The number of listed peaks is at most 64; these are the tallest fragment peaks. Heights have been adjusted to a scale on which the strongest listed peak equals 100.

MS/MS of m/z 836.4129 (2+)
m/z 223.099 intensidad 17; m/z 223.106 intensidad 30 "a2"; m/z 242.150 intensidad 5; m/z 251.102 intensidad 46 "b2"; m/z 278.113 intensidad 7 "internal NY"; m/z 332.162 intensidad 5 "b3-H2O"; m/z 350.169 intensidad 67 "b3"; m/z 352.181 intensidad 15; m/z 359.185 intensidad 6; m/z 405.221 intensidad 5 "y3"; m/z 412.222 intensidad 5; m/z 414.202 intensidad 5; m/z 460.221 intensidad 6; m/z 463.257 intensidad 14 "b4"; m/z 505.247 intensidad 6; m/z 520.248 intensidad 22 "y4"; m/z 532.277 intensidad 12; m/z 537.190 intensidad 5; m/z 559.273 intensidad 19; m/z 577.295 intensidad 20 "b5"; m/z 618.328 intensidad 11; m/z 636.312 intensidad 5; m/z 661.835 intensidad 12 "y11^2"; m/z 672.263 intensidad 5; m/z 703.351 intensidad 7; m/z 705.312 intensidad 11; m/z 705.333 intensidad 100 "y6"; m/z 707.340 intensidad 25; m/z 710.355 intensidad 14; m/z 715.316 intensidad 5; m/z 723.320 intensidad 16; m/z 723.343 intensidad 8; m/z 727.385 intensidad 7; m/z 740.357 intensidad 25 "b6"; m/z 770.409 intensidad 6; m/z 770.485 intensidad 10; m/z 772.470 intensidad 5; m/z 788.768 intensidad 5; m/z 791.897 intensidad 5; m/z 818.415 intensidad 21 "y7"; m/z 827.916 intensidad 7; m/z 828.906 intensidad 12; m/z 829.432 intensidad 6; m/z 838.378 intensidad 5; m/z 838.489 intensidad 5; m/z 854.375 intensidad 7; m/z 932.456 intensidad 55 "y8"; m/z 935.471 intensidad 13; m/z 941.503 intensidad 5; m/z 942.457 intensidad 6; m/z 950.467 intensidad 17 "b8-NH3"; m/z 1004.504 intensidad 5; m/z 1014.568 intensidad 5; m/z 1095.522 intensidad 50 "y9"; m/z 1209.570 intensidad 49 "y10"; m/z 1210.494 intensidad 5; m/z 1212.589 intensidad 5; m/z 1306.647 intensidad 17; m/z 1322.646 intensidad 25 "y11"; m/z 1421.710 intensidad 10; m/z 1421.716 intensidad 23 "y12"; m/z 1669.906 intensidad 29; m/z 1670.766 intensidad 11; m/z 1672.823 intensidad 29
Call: SYVINYNIGQDMVR (confidence 99%)
Modifications: none | Formula: C73H114N20O23S | Matched intensity: 58% | Cleavages seen: 9 of 13 | Measured neutral mass: 1670.811 Da | Order not shown by the fragments: S1-Y2, G9-Q10, M12-R14

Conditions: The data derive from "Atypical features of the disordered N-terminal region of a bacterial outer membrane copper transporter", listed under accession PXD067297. The origin of the sample is Caulobacter vibrioides NA1000. Sample details: strain: NA1000; medium: PYE. The digest was prepared with trypsin. Instrument = timsTOF Pro.